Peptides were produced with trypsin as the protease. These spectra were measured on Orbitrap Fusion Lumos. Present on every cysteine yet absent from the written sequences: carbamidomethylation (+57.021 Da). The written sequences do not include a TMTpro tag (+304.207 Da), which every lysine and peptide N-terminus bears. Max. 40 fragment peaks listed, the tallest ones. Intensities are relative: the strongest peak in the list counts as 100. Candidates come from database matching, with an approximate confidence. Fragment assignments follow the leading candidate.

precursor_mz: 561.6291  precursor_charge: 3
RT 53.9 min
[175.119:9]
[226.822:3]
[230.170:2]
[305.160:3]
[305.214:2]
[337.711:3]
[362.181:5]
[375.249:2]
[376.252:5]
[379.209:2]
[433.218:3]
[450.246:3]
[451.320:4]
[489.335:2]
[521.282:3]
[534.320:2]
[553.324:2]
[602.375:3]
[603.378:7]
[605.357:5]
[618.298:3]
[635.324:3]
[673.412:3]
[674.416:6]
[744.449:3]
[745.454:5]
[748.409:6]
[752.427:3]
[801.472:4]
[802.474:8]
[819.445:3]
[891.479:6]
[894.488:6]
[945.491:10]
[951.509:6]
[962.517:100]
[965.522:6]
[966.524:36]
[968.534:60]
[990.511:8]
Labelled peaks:
y1+: 451.320
b2+: 534.320
b3+: 605.357
b4+: 752.427
whole tag: 305.214
Proposed peptide: QTAFMDSM[Oxidation]K
Assignment confidence: 45%
Close rivals: QTAFM[Oxidation]DSMK, 45%
The peaks do not settle the modification site.
Further peaks fit a co-eluting peptide: ALNAAGFR (2+), giving y1+ 175.119, y3+ 379.209, y4+ 450.246, b2+ 489.335, y5+ 521.282, b3+ 603.378, y6+ 635.324, b4+ 674.416, b5+ 745.454, y7+ 748.409, b6+ 802.474